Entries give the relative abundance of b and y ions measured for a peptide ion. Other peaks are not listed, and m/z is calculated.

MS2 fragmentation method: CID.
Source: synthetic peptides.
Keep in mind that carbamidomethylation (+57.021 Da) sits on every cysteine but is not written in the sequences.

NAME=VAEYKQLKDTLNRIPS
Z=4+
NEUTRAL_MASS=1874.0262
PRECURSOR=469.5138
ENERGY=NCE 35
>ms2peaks
m=171.11 i=7 "b2"
m=203.10 i=12 "y2"
m=236.65 i=1 "y4^2"
m=293.67 i=1 "y5^2"
m=296.16 i=1 "b5^2"
m=300.16 i=1 "b3"
m=316.19 i=2 "y3"
m=320.86 i=1 "b8^3"
m=350.21 i=1 "y6^2"
m=359.20 i=1 "b9^3"
m=360.19 i=1 "b6^2"
m=386.23 i=1 "y10^3"
m=392.88 i=2 "b10^3"
m=416.73 i=6 "b7^2"
m=428.91 i=1 "y11^3"
m=430.57 i=8 "b11^3"
m=458.25 i=4 "y8^2"
m=463.22 i=3 "b4"
m=468.59 i=1 "b12^3"
m=472.29 i=1 "y4"
m=520.62 i=19 "b13^3"
m=522.30 i=1 "y9^2"
m=525.97 i=10 "y13^3"
m=538.29 i=2 "b9^2"
m=558.32 i=100 "b14^3"
m=568.98 i=49 "y14^3"
m=586.33 i=46 "y5"
m=588.82 i=10 "b10^2"
m=590.67 i=3 "b15^3"
m=592.66 i=68 "y15^3"
m=642.87 i=2 "y11^2"
m=645.36 i=10 "b11^2"
m=699.41 i=1 "y6"
m=702.38 i=3 "b12^2"
m=719.37 i=1 "b6"
m=780.43 i=1 "b13^2"
m=788.45 i=1 "y13^2"
m=800.46 i=1 "y7"
m=832.46 i=2 "b7"
m=888.49 i=1 "y15^2"
m=915.49 i=1 "y8"
$$$$

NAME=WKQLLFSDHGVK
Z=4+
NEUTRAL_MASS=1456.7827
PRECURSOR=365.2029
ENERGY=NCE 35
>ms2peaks
m=147.11 i=1 "y1"
m=147.43 i=1 "y4^3"
m=152.10 i=1 "y3^2"
m=158.09 i=1 "b2^2"
m=214.78 i=1 "y6^3"
m=220.63 i=1 "y4^2"
m=222.12 i=1 "b3^2"
m=246.18 i=1 "y2"
m=263.80 i=5 "y7^3"
m=278.67 i=2 "b4^2"
m=301.50 i=4 "y8^3"
m=303.20 i=1 "y3"
m=315.18 i=1 "b2"
m=321.66 i=40 "y6^2"
m=335.21 i=21 "b5^2"
m=339.19 i=1 "y9^3"
m=381.88 i=1 "y10^3"
m=395.20 i=100 "y7^2"
m=404.88 i=1 "b10^3"
m=408.74 i=1 "b6^2"
m=424.58 i=7 "y11^3"
m=440.26 i=1 "y4"
m=443.24 i=4 "b3"
m=451.74 i=10 "y8^2"
m=452.26 i=10 "b7^2"
m=508.28 i=1 "y9^2"
m=555.29 i=1 "y5"
m=556.32 i=5 "b4"
m=572.31 i=1 "y10^2"
m=578.30 i=1 "b9^2"
m=606.81 i=1 "b10^2"
m=642.32 i=1 "y6"
m=669.41 i=1 "b5"
m=789.39 i=1 "y7"
m=816.48 i=1 "b6"
$$$$

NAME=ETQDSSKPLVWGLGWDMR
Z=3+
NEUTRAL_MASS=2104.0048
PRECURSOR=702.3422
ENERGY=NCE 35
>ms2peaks
m=211.10 i=1 "y3^2"
m=231.10 i=1 "b2"
m=304.14 i=1 "y4^2"
m=306.16 i=10 "y2"
m=332.65 i=2 "y5^2"
m=359.16 i=7 "b3"
m=388.67 i=3 "b7^2"
m=389.19 i=6 "y6^2"
m=421.19 i=12 "y3"
m=437.20 i=1 "b8^2"
m=493.74 i=3 "b9^2"
m=510.74 i=25 "y8^2"
m=543.28 i=13 "b10^2"
m=560.27 i=12 "y9^2"
m=561.22 i=9 "b5"
m=607.27 i=34 "y4"
m=636.32 i=32 "b11^2"
m=648.25 i=74 "b6"
m=664.29 i=100 "y5"
m=665.34 i=36 "y11^2"
m=721.37 i=11 "b13^2"
m=729.39 i=6 "y12^2"
m=749.88 i=28 "b14^2"
m=772.91 i=7 "y13^2"
m=776.34 i=8 "b7"
m=777.37 i=16 "y6"
m=816.42 i=19 "y14^2"
m=834.39 i=32 "y7"
m=842.92 i=13 "b15^2"
m=873.94 i=20 "y15^2"
m=900.43 i=22 "b16^2"
m=937.96 i=10 "y16^2"
m=965.95 i=20 "b17^2"
m=986.48 i=4 "b9"
m=988.49 i=8 "y17^2"
m=1020.47 i=13 "y8"
m=1085.55 i=13 "b10"
m=1119.54 i=1 "y9"
m=1232.62 i=1 "y10"
m=1271.63 i=3 "b11"
m=1328.65 i=1 "b12"
m=1329.68 i=1 "y11"
m=1441.73 i=1 "b13"
m=1457.77 i=1 "y12"
$$$$